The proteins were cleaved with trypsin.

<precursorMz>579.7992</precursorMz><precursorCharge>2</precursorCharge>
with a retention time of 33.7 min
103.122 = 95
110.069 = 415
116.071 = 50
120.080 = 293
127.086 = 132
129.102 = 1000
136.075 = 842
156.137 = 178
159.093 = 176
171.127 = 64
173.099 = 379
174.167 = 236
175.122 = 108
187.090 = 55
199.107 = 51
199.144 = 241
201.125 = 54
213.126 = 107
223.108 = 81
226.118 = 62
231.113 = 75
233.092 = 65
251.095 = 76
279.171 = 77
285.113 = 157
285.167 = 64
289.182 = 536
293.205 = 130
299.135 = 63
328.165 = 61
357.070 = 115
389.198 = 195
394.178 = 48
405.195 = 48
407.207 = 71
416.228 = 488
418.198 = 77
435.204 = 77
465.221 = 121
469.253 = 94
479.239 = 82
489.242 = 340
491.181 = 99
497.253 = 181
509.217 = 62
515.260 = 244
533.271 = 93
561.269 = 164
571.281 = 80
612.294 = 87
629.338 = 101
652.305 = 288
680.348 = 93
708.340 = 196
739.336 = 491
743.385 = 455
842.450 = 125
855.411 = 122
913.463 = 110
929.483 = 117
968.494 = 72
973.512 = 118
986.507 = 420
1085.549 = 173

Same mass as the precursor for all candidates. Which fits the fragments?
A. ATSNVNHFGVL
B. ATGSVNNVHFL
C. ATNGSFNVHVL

(B)
The b and y ions that match come to 1 for A, 7 for B and 1 for C.

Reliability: firm
Assigned peaks: {"immonium H": 110.069, "immonium F": 120.080, "y2": 279.171, "b4-H2O": 299.135, "y3": 416.228, "NNVH internal": 465.221, "p-NH3 2+": 571.281, "y5": 629.338, "y6": 743.385, "y7": 842.450, "y8": 929.483, "y9-H2O": 968.494, "y9": 986.507}